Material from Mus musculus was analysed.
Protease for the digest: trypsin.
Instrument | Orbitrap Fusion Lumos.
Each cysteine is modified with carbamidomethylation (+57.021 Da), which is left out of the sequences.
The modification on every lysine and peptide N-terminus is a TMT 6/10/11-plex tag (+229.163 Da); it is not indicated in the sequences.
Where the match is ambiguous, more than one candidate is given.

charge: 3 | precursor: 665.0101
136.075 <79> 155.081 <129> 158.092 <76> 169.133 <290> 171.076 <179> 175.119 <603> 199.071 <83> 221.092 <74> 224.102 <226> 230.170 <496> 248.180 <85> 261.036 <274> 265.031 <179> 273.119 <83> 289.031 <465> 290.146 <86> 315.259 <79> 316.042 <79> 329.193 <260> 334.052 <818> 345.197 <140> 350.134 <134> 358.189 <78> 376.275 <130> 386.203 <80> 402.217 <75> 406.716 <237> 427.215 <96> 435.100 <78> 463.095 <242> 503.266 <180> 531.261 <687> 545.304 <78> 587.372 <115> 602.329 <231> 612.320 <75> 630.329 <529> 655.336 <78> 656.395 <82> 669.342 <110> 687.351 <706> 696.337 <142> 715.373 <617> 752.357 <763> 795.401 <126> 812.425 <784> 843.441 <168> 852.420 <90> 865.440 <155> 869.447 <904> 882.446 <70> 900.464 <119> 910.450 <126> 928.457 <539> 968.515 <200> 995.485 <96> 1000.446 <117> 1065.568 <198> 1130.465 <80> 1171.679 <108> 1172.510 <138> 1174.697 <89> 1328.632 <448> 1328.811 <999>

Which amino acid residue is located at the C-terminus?
Arginine [R].

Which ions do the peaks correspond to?
155.08 is int(GP), 158.09 is y1-NH3+, 171.08 is int(P(ox)G), 175.12 is y1+, 230.17 is intact tag, 345.20 is b1+, 358.19 is y7++, 402.22 is b2+, 406.72 is y8++, 503.27 is a3+, 531.26 is b3+, 545.30 is y5+, 602.33 is y6+, 612.32 is b4-H2O+, 630.33 is b4+, 669.34 is b5-H2O+, 687.35 is b5+, 715.37 is y7+, 795.40 is y8-NH3+, 812.43 is y8+, 852.42 is y9-NH3+, 869.45 is y9+, 900.46 is a8+, 910.45 is b8-H2O+, 928.46 is b8+, 968.52 is y10+, 1065.57 is y11+

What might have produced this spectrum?
DGEVGPSGPVGPP(ox)GLAGER [good]

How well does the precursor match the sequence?
That is an error of -1.5 ppm, since the calculated m/z is 665.0111.

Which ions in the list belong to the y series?
y1, y5, y6, y7, y8, y9, y10 and y11.

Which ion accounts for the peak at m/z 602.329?
It is y6+ at m/z 602.329: the last 6 residues (GLAGER), charge 1+.